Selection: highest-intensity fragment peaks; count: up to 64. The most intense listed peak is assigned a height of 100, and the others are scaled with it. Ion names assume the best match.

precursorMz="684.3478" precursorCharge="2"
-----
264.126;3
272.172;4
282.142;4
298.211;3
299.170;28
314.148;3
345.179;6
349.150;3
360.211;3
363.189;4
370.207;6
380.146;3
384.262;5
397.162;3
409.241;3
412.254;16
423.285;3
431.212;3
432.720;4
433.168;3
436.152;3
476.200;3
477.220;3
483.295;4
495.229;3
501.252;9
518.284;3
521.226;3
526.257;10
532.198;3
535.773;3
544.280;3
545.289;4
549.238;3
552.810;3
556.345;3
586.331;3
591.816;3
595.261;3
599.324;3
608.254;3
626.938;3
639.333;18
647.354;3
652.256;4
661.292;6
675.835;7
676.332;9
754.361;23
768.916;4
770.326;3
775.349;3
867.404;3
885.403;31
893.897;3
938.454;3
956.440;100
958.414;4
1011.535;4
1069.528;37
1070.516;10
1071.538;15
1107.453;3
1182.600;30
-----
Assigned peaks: 363.189 y3+ | 526.257 y4+ | 639.333 y5+ | 754.361 y6+ | 885.403 y7+ | 956.440 y8+ | 1069.528 y9+ | 1182.600 y10+ | 591.816 y10++ | 299.170 b3+ | 412.254 b4+ | 483.295 b5+ | 345.179 y3-H2O+ | 867.404 y7-H2O+ | 282.142 b3-NH3+ | 384.262 a4+ | 675.835 parent-NH3++ | 298.211 internal LIA | 380.146 internal YES | 521.226 internal DLYE | 676.332 parent-NH3++ M+1
Sequence: GQLIAMDLYESK
P(correct): 0.99
Runners-up: none
Molecular formula: C60H98N14O20S | Precursor error: +0.6 ppm | Bonds covered: 8 of 11 | Neutral mass: 1366.681 Da | Order taken from the database: G1-Q2, E10-K12

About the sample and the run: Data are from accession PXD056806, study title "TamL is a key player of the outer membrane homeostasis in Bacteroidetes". The material is from Flavobacterium johnsoniae. Experimental condition: medium: CYE medium. Digest: trypsin. The experiment used timsTOF Pro as its mass spectrometer.